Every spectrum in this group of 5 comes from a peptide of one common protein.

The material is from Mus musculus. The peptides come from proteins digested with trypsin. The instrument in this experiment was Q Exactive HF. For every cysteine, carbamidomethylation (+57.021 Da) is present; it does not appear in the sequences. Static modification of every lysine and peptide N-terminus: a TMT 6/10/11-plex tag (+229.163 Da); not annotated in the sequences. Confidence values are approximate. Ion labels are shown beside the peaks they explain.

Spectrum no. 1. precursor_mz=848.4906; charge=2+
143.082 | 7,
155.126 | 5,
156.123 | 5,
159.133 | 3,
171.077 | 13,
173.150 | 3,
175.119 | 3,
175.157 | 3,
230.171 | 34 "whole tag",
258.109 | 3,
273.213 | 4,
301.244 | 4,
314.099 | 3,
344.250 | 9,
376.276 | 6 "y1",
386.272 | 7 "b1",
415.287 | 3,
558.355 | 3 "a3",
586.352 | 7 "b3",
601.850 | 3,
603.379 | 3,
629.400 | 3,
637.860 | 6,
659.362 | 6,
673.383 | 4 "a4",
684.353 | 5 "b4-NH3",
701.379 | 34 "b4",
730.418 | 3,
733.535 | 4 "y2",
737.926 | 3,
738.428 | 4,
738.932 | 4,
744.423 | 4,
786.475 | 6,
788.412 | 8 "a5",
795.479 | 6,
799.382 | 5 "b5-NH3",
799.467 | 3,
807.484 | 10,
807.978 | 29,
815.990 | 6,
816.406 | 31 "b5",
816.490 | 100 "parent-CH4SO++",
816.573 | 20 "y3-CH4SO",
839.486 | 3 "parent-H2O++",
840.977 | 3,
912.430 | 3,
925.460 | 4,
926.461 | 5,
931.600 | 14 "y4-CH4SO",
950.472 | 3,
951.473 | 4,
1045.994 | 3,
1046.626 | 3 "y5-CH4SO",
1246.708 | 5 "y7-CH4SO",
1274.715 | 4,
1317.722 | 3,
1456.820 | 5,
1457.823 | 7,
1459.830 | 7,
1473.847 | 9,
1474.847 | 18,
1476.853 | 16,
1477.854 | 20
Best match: RAEDDM[Oxidation]KK
Chance of being right: 99%

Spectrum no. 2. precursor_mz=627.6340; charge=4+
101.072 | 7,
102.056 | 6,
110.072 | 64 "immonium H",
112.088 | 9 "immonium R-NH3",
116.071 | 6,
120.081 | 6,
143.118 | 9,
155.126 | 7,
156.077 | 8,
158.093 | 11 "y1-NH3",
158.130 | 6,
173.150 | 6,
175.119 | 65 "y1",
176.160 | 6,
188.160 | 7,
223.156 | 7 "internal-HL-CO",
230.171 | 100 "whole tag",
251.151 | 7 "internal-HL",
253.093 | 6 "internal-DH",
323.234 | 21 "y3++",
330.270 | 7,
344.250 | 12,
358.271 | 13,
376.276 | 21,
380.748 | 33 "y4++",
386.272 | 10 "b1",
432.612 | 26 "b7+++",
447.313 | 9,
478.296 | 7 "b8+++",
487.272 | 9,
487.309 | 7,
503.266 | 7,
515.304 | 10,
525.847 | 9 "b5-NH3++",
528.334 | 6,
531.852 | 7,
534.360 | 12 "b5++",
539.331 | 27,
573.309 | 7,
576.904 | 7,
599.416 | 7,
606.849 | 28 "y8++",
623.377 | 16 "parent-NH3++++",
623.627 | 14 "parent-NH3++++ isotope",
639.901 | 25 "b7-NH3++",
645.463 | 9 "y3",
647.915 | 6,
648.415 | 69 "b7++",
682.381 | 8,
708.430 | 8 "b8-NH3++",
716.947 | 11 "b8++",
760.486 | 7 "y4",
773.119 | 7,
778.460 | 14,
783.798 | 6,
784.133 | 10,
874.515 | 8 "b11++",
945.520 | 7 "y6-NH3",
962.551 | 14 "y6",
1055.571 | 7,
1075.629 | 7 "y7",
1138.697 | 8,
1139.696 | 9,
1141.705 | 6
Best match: RKPLNIDHLSDDKLR
Chance of being right: 99%

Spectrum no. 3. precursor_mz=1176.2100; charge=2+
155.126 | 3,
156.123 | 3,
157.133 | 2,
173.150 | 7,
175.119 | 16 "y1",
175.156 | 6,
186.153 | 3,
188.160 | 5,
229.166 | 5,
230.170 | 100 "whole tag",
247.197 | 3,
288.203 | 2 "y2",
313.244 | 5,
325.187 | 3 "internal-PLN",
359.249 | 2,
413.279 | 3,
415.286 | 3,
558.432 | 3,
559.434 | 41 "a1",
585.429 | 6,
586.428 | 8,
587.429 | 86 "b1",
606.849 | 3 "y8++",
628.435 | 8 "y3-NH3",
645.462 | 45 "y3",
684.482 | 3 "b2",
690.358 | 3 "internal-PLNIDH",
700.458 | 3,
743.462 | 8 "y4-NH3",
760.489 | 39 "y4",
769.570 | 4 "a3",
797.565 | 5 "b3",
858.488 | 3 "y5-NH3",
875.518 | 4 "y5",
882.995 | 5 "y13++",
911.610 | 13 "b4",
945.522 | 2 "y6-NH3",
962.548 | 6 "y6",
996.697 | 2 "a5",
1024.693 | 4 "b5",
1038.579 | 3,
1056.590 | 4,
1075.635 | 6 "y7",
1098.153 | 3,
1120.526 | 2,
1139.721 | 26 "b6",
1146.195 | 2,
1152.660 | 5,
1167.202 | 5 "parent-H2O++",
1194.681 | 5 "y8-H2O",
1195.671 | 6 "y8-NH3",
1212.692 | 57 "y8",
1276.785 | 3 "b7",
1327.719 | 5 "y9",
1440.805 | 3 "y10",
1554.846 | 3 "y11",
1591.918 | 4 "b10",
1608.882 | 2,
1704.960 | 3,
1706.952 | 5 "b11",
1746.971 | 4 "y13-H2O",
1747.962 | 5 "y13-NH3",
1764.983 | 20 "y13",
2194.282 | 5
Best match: KPLNIDHLSDDKLR
Chance of being right: 99%

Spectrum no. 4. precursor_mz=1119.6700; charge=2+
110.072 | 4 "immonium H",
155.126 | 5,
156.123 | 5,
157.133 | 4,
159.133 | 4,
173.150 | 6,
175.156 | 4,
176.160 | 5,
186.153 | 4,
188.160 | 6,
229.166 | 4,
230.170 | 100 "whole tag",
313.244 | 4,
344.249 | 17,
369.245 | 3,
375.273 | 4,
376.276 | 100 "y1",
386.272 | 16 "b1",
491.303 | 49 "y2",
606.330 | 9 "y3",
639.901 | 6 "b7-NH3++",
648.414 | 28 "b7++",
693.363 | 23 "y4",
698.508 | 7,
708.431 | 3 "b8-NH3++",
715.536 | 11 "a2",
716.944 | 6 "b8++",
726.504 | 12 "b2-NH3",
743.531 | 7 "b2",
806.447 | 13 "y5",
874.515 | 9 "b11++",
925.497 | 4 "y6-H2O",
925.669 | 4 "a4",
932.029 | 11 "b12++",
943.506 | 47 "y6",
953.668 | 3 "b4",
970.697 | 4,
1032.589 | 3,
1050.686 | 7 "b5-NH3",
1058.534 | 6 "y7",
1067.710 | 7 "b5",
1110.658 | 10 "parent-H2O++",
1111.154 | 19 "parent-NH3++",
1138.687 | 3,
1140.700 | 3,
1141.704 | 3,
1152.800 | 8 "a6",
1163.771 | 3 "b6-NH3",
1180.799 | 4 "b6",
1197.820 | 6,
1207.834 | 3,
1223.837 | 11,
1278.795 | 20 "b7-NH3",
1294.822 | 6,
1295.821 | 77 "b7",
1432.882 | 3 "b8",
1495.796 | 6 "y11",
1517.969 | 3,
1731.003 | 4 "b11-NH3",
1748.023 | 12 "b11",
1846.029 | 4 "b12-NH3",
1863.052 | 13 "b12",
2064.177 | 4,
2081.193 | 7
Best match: RKPLNIDHLSDDK
Chance of being right: 99%

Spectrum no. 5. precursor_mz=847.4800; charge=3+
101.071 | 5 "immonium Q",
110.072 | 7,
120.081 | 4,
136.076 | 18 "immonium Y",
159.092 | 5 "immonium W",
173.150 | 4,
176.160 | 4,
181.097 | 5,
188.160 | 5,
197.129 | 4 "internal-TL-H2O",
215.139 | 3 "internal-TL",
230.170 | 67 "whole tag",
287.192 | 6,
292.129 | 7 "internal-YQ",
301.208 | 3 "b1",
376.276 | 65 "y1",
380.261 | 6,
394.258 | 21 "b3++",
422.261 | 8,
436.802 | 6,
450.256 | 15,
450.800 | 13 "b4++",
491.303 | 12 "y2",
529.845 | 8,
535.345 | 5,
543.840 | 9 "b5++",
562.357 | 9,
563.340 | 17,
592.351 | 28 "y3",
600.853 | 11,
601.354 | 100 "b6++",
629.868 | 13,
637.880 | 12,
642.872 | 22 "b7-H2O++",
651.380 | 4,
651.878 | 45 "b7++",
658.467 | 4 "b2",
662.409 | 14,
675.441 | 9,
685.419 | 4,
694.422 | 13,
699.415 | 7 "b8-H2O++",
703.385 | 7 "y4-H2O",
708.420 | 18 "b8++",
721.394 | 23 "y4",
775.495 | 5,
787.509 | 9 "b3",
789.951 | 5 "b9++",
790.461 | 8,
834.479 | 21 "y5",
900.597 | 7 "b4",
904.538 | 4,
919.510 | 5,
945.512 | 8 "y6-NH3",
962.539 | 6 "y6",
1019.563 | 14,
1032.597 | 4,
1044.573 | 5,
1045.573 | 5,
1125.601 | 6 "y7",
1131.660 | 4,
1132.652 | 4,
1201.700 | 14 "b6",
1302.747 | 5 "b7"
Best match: AKELWDTLYQLETDK
Chance of being right: 99%
Likely interfering peptide: GYIVIEDLWK [z=2] - b2 450.256, y2 562.357, b3 563.340, b4 662.409, y3 675.441, b5 775.495, b6 904.538, y5 919.510, b7 1019.563, y6 1032.597, y7 1131.660, b8 1132.652

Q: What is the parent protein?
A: Troponin T, fast skeletal muscle (Tnnt3, Q9QZ47).

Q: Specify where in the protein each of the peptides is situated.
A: RAEDDMKK (150-157), RKPLNIDHLSDDK (197-209), RKPLNIDHLSDDKLR (197-211), KPLNIDHLSDDKLR (198-211), AKELWDTLYQLETDK (214-228).

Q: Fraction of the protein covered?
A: The protein has 272 residues and they cover 38 of them (14%).